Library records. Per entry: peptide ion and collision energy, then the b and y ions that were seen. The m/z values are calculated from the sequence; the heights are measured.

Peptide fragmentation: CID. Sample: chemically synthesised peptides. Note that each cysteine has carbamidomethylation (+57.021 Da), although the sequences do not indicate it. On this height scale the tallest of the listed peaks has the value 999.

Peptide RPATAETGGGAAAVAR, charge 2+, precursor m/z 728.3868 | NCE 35
mz=246.16 | i=40 | label=y2
mz=254.16 | i=81 | label=b2
mz=325.20 | i=40 | label=b3
mz=416.26 | i=54 | label=y4
mz=421.21 | i=40 | label=b9++
mz=426.25 | i=67 | label=b4
mz=449.72 | i=122 | label=b10++
mz=480.25 | i=27 | label=y11++
mz=485.24 | i=351 | label=b11++
mz=487.30 | i=81 | label=y5
mz=497.28 | i=108 | label=b5
mz=520.76 | i=405 | label=b12++
mz=556.28 | i=270 | label=b13++
mz=558.34 | i=54 | label=y6
mz=566.29 | i=27 | label=y13++
mz=601.81 | i=13 | label=y14++
mz=605.81 | i=95 | label=b14++
mz=615.36 | i=122 | label=y7
mz=626.33 | i=580 | label=b6
mz=641.33 | i=108 | label=b15++
mz=650.34 | i=122 | label=y15++
mz=672.38 | i=122 | label=y8
mz=784.39 | i=54 | label=b8
mz=830.45 | i=999 | label=y10
mz=841.42 | i=40 | label=b9
mz=898.44 | i=175 | label=b10
mz=959.49 | i=216 | label=y11
mz=969.47 | i=189 | label=b11
mz=1030.53 | i=175 | label=y12
mz=1040.51 | i=270 | label=b12
mz=1111.55 | i=446 | label=b13
mz=1131.58 | i=189 | label=y13
mz=1202.61 | i=310 | label=y14
mz=1210.62 | i=216 | label=b14
mz=1281.65 | i=594 | label=b15
mz=1299.67 | i=904 | label=y15

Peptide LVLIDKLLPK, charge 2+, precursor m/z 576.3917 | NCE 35
mz=213.16 | i=270 | label=b2
mz=244.17 | i=40 | label=y2
mz=299.72 | i=10 | label=y5++
mz=326.24 | i=240 | label=b3
mz=357.25 | i=20 | label=y3
mz=398.27 | i=20 | label=b7++
mz=413.77 | i=20 | label=y7++
mz=439.33 | i=80 | label=b4
mz=454.81 | i=50 | label=b8++
mz=470.33 | i=999 | label=y4
mz=503.34 | i=30 | label=b9++
mz=519.85 | i=240 | label=y9++
mz=554.35 | i=350 | label=b5
mz=598.43 | i=190 | label=y5
mz=682.45 | i=10 | label=b6
mz=713.46 | i=460 | label=y6
mz=795.53 | i=30 | label=b7
mz=826.54 | i=410 | label=y7
mz=908.62 | i=10 | label=b8
mz=939.62 | i=749 | label=y8
mz=1005.67 | i=30 | label=b9
mz=1038.69 | i=20 | label=y9

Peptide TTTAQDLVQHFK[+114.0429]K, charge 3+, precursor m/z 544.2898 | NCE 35
mz=203.10 | i=100 | label=b2
mz=375.19 | i=10 | label=b4
mz=450.76 | i=40 | label=y6++
mz=503.25 | i=10 | label=b5
mz=507.30 | i=120 | label=y7++
mz=536.32 | i=50 | label=y3
mz=564.81 | i=60 | label=y8++
mz=618.27 | i=10 | label=b6
mz=628.84 | i=110 | label=y9++
mz=664.36 | i=140 | label=y10++
mz=673.38 | i=20 | label=y4
mz=714.88 | i=999 | label=y11++
mz=742.88 | i=10 | label=b12++
mz=765.41 | i=50 | label=y12++

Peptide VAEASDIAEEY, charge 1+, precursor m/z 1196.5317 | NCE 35
mz=440.17 | i=20 | label=y3
mz=458.22 | i=20 | label=b5
mz=573.25 | i=40 | label=b6
mz=624.29 | i=20 | label=y5
mz=686.34 | i=250 | label=b7
mz=739.31 | i=80 | label=y6
mz=757.37 | i=190 | label=b8
mz=826.35 | i=20 | label=y7
mz=886.42 | i=380 | label=b9
mz=897.38 | i=30 | label=y8
mz=1015.46 | i=999 | label=b10
mz=1026.43 | i=50 | label=y9

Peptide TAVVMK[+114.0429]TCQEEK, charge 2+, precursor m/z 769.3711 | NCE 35
mz=272.16 | i=220 | label=b3
mz=276.16 | i=70 | label=y2
mz=371.23 | i=150 | label=b4
mz=405.20 | i=80 | label=y3
mz=502.27 | i=110 | label=b5
mz=503.25 | i=20 | label=b8++
mz=518.74 | i=130 | label=y7++
mz=533.26 | i=90 | label=y4
mz=584.26 | i=350 | label=y8++
mz=631.80 | i=20 | label=b10++
mz=633.79 | i=999 | label=y9++
mz=683.33 | i=709 | label=y10++
mz=693.29 | i=360 | label=y5
mz=718.85 | i=30 | label=y11++
mz=744.41 | i=400 | label=b6
mz=794.33 | i=799 | label=y6
mz=845.45 | i=140 | label=b7
mz=1005.49 | i=80 | label=b8
mz=1036.47 | i=609 | label=y7
mz=1133.54 | i=120 | label=b9
mz=1167.51 | i=669 | label=y8
mz=1262.59 | i=90 | label=b10
mz=1266.58 | i=260 | label=y9
mz=1365.65 | i=20 | label=y10
mz=1391.63 | i=130 | label=b11

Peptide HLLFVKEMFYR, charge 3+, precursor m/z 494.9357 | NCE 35
mz=175.12 | i=50 | label=y1
mz=243.13 | i=90 | label=y3++
mz=251.15 | i=270 | label=b2
mz=338.18 | i=130 | label=y2
mz=364.23 | i=80 | label=b3
mz=369.74 | i=20 | label=b6++
mz=373.17 | i=20 | label=y5++
mz=434.26 | i=150 | label=b7++
mz=437.22 | i=220 | label=y6++
mz=485.25 | i=300 | label=y3
mz=486.75 | i=100 | label=y7++
mz=511.30 | i=140 | label=b4
mz=560.29 | i=120 | label=y8++
mz=610.37 | i=549 | label=b5
mz=616.29 | i=999 | label=y4
mz=654.84 | i=20 | label=b10++
mz=673.37 | i=430 | label=y10++
mz=738.47 | i=90 | label=b6
mz=745.33 | i=749 | label=y5
mz=873.43 | i=80 | label=y6
mz=972.50 | i=20 | label=y7

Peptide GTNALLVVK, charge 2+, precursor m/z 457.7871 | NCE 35
mz=147.11 | i=170 | label=y1
mz=159.08 | i=210 | label=b2
mz=246.18 | i=400 | label=y2
mz=273.12 | i=80 | label=b3
mz=344.16 | i=440 | label=b4
mz=345.25 | i=460 | label=y3
mz=378.75 | i=649 | label=y7++
mz=429.28 | i=110 | label=y8++
mz=570.32 | i=250 | label=b6
mz=571.42 | i=949 | label=y5
mz=642.45 | i=440 | label=y6
mz=669.39 | i=220 | label=b7
mz=756.50 | i=999 | label=y7
mz=768.46 | i=280 | label=b8

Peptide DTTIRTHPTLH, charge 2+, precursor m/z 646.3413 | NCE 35
mz=269.16 | i=120 | label=y2
mz=294.16 | i=30 | label=b5++
mz=370.21 | i=50 | label=y3
mz=413.21 | i=40 | label=b7++
mz=431.21 | i=40 | label=b4
mz=461.74 | i=30 | label=b8++
mz=467.26 | i=539 | label=y4
mz=487.78 | i=30 | label=y8++
mz=512.26 | i=170 | label=b9++
mz=538.30 | i=60 | label=y9++
mz=568.81 | i=230 | label=b10++
mz=587.31 | i=130 | label=b5
mz=588.83 | i=789 | label=y10++
mz=604.32 | i=160 | label=y5
mz=688.36 | i=80 | label=b6
mz=705.37 | i=60 | label=y6
mz=825.42 | i=999 | label=b7
mz=861.47 | i=70 | label=y7
mz=922.47 | i=30 | label=b8
mz=974.55 | i=20 | label=y8
mz=1023.52 | i=70 | label=b9
mz=1075.60 | i=20 | label=y9
mz=1136.61 | i=689 | label=b10

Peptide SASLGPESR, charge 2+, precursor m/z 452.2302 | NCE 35
mz=159.08 | i=102 | label=b2
mz=246.11 | i=115 | label=b3
mz=262.15 | i=38 | label=y2
mz=359.19 | i=192 | label=b4
mz=373.20 | i=500 | label=y7++
mz=416.21 | i=205 | label=b5
mz=488.25 | i=461 | label=y4
mz=545.27 | i=999 | label=y5
mz=642.31 | i=13 | label=b7
mz=658.35 | i=192 | label=y6
mz=745.38 | i=448 | label=y7

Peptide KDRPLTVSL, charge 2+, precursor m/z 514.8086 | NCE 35
mz=219.13 | i=589 | label=y2
mz=244.13 | i=160 | label=b2
mz=305.69 | i=30 | label=b5++
mz=318.20 | i=50 | label=y3
mz=356.21 | i=100 | label=b6++
mz=393.25 | i=60 | label=y7++
mz=400.23 | i=390 | label=b3
mz=405.75 | i=989 | label=b7++
mz=419.25 | i=30 | label=y4
mz=449.26 | i=989 | label=b8++
mz=450.76 | i=30 | label=y8++
mz=497.28 | i=200 | label=b4
mz=610.37 | i=240 | label=b5
mz=629.39 | i=150 | label=y6
mz=711.41 | i=110 | label=b6
mz=785.49 | i=509 | label=y7
mz=810.48 | i=999 | label=b7
mz=897.52 | i=160 | label=b8
mz=900.51 | i=370 | label=y8

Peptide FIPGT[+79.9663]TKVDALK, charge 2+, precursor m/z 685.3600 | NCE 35
mz=261.16 | i=20 | label=b2
mz=331.23 | i=20 | label=y3
mz=506.76 | i=370 | label=y9++
mz=545.33 | i=10 | label=y5
mz=555.77 | i=999 | label=b10++
mz=596.25 | i=10 | label=b5
mz=611.83 | i=20 | label=y11++
mz=673.42 | i=20 | label=y6
mz=774.47 | i=20 | label=y7
mz=1012.51 | i=20 | label=y9
mz=1109.56 | i=70 | label=y10
mz=1110.52 | i=30 | label=b10

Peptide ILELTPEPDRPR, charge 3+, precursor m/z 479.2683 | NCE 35
mz=227.18 | i=110 | label=b2
mz=320.68 | i=10 | label=y5++
mz=356.22 | i=40 | label=b3
mz=433.73 | i=90 | label=y7++
mz=469.30 | i=30 | label=b4
mz=540.79 | i=130 | label=y9++
mz=570.35 | i=10 | label=b5
mz=605.31 | i=999 | label=y10++
mz=661.86 | i=110 | label=y11++

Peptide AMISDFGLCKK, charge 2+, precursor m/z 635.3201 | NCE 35
mz=203.08 | i=110 | label=b2
mz=275.21 | i=20 | label=y2
mz=316.17 | i=110 | label=b3
mz=376.71 | i=50 | label=y6++
mz=403.20 | i=30 | label=b4
mz=434.22 | i=10 | label=y7++
mz=435.24 | i=110 | label=y3
mz=477.74 | i=220 | label=y8++
mz=518.23 | i=130 | label=b5
mz=534.28 | i=999 | label=y9++
mz=548.32 | i=50 | label=y4
mz=599.80 | i=230 | label=y10++
mz=605.34 | i=250 | label=y5
mz=665.30 | i=20 | label=b6
mz=722.32 | i=30 | label=b7
mz=752.41 | i=759 | label=y6
mz=835.40 | i=30 | label=b8
mz=867.44 | i=240 | label=y7
mz=954.47 | i=749 | label=y8
mz=995.43 | i=40 | label=b9
mz=1067.56 | i=290 | label=y9
mz=1123.53 | i=50 | label=b10